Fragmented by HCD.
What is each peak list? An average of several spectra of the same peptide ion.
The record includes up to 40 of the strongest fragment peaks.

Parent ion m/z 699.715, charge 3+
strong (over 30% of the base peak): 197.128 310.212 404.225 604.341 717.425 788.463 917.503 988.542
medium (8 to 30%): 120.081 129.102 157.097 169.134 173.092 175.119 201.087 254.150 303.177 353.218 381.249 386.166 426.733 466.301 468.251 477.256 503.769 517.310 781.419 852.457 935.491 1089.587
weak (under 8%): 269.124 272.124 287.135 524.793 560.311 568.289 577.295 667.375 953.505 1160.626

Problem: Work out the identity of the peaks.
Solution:
m/z 175.119: y1
m/z 303.177: y2
m/z 404.225: y3
m/z 517.310: y4
m/z 604.341: y5
m/z 717.425: y6
m/z 788.463: y7
m/z 917.503: y8
m/z 988.542: y9
m/z 1089.587: y10
m/z 1160.626: y11
m/z 157.097: b1
m/z 254.150: b2
m/z 353.218: b3
m/z 466.301: b4
m/z 129.102: a1
m/z 169.134: internal PV-CO
m/z 173.092: internal AT
m/z 197.128: internal PV
m/z 201.087: internal AE
m/z 269.124: internal NAT-H2O
m/z 272.124: internal AEA
m/z 287.135: internal NAT
m/z 310.212: internal PVI
m/z 381.249: internal PVIA

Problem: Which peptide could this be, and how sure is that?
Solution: [+43.0058]-IPVIAGTGANATAEAISLTQR
Confidence in the match: 99%
Runners-up: nothing close

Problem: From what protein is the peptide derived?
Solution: 4-hydroxy-tetrahydrodipicolinate synthase (dapA, P0A6L2), residues 71 to 91.

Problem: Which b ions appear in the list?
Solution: b1, b2, b3 and b4.

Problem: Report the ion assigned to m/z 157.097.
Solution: For m/z 157.097, the assignment is b1: the first residue (I), charge 1+.

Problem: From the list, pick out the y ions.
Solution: y1, y2, y3, y4, y5, y6, y7, y8, y9, y10 and y11.